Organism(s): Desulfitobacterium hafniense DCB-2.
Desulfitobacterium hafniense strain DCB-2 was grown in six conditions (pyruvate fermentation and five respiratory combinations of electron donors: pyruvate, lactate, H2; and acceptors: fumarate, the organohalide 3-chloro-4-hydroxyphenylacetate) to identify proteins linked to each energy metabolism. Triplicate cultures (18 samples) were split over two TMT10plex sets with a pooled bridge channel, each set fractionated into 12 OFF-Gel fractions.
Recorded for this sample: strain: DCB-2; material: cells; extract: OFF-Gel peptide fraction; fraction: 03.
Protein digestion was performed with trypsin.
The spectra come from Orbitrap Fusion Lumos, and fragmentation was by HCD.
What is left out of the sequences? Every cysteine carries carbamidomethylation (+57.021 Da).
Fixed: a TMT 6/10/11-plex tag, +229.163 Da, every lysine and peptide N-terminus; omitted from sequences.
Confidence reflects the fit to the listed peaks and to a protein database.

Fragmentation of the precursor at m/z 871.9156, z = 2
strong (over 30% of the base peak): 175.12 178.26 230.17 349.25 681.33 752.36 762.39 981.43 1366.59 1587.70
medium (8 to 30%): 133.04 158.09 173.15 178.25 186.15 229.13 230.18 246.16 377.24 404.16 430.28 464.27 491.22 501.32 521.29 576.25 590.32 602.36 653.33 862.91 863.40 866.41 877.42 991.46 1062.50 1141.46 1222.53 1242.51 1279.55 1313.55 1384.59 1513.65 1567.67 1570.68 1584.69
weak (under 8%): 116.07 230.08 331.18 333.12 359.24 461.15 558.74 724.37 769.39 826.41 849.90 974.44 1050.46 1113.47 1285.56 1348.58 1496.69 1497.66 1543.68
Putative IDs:
1) FSGCANDCTAAIAR	0.99
Bonds covered: 13 of 13
Precursor neutral mass: 1741.817 Da
Labelled peaks:
- 133.04: immonium C(cam)
- 158.09: y1-NH3
- 175.12: y1
- 229.13: y2-NH3
- 230.08: ND internal
- 230.17: intact tag
- 246.16: y2
- 333.12: CTA internal
- 349.25: a1
- 359.24: y3
- 377.24: b1
- 404.16: CTAA internal
- 430.28: y4
- 461.15: CAND internal
- 464.27: b2
- 501.32: y5
- 521.29: b3
- 602.36: y6
- 653.33: a4
- 681.33: b4
- 724.37: a5
- 752.36: b5
- 762.39: y7
- 862.91: p-H2O 2+
- 863.40: p-NH3 2+
- 866.41: b6
- 877.42: y8
- 974.44: y9-NH3
- 981.43: b7
- 991.46: y9
- 1062.50: y10
- 1113.47: a8
- 1141.46: b8
- 1222.53: y11
- 1242.51: b9
- 1279.55: y12
- 1285.56: a10
- 1313.55: b10
- 1348.58: y13-H2O
- 1366.59: y13
- 1384.59: b11
- 1497.66: b12